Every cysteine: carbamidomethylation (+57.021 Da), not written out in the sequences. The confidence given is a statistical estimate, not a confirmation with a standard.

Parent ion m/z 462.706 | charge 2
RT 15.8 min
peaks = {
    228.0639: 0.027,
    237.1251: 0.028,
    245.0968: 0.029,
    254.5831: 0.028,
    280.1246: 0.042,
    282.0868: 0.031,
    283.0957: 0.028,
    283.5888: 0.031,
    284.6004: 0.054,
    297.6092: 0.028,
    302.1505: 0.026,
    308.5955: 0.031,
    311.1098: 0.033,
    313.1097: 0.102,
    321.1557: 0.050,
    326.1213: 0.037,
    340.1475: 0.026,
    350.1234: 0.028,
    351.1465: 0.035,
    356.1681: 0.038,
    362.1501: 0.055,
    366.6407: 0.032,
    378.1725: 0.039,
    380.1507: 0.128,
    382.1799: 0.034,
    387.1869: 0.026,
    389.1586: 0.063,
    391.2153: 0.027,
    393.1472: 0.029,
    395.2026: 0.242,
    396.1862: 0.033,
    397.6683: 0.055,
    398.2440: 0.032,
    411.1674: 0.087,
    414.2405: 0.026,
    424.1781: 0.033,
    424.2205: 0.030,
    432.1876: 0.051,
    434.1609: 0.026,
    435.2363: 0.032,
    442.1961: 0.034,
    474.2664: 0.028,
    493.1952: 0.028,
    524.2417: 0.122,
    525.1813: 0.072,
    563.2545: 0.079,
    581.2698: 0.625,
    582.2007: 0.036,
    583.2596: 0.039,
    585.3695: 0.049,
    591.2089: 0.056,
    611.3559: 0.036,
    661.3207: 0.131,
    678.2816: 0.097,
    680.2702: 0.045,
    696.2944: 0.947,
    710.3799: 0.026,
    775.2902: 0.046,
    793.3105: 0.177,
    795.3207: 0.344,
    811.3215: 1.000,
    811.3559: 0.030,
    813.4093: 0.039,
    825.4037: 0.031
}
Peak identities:
  395.2026 y3
  524.2417 y4
  581.2698 y5
  696.2944 y6
  811.3215 y7
  321.1557 y2-NH3
  378.1725 y3-NH3
  563.2545 y5-H2O
  678.2816 y6-H2O
  793.3105 y7-H2O
Candidate: LDDGEGYR [high]
Modifications: none; Monoisotopic mass: 923.3985 Da; Matched intensity: 57%; Cleavages seen: 5 of 7; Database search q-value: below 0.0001; Source protein: LptC-related lipopolysaccharide assembly protein (CCNA_03716, A0A0H3CE40); Position in protein: 156-163

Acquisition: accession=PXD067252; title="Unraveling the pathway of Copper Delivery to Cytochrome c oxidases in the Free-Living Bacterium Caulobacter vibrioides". The sample is from Caulobacter vibrioides NA1000. Recorded for this sample: strain: NA1000; material: whole cells. Peptides were produced with trypsin as the protease. For these measurements the instrument was timsTOF Pro.